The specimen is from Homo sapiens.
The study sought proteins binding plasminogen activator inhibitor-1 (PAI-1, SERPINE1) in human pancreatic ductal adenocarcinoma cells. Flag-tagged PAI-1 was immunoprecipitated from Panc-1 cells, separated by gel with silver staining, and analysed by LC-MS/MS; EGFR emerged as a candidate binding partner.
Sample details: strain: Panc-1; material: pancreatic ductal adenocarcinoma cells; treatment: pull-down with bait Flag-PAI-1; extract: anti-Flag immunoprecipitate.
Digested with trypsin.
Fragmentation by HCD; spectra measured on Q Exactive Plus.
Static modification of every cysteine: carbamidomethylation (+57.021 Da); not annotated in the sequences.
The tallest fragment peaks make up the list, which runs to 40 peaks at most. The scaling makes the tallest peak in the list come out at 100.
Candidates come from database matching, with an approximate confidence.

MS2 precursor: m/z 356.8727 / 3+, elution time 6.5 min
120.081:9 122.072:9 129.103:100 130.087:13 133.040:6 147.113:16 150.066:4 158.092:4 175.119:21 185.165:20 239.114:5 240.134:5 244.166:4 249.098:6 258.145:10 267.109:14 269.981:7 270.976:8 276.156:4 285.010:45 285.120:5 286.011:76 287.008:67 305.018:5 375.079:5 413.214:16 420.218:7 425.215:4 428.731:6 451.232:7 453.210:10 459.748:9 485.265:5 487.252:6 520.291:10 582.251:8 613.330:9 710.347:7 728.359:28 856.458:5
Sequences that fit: {"VLKDSLHEK": 0.99}
Mods: none
Chemical formula: C47H81N13O15
Error: -1.2 ppm
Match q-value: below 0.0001
Source protein: Ras GTPase-activating-like protein IQGAP1 (IQGAP1, P46940)
Location: 1166-1174
Residues whose order the peaks leave open: V1-L2, S5-L6
Peak identities: 129.103 [y1-H2O] | 130.087 [y1-NH3] | 147.113 [y1] | 185.165 [a2] | 258.145 [y2-H2O] | 276.156 [y2] | 413.214 [y3] | 420.218 [y7-NH3++] | 428.731 [y7++] | 453.210 [internal DSLH] | 613.330 [y5] | 710.347 [y6-H2O] | 728.359 [y6] | 856.458 [y7]